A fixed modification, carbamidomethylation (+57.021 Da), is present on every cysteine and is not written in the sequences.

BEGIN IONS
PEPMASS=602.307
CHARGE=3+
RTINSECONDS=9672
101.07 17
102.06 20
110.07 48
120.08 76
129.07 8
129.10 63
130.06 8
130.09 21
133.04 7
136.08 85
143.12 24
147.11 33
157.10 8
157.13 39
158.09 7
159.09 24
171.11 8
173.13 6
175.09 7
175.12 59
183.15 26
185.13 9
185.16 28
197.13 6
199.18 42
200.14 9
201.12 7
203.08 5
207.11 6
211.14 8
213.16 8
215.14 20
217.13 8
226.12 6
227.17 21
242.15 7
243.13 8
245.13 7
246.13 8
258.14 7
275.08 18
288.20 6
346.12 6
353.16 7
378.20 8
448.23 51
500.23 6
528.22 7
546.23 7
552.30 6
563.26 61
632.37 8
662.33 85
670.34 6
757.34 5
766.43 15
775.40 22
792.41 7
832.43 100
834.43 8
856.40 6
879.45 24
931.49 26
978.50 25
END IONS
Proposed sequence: AINCATSGVVGLVN[+0.9840]CLR
ID confidence: near certain
Modifications: deamidation on N14
Share of listed intensity explained: 35%
Backbone bonds with an ion: 8 of 16
Protein: Fatty acid synthase (FASN, P49327)
Location: 1445-1461
Observed mass: 1803.899 Da
Order not fixed by the main ion series: A1-I2, N3-V10
Ion assignments: 133.04 (immonium C(cam)); 157.13 (a2); 158.09 (y1-NH3); 175.12 (y1); 185.13 (b2); 288.20 (y2); 346.12 (internal-NCA); 448.23 (y3); 546.23 (y4-NH3); 563.26 (y4); 662.33 (y5); 775.40 (y6); 832.43 (y7); 856.40 (b9-H2O)

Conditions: This sample is of Homo sapiens origin. Enzyme: trypsin. Peptides were fragmented with HCD.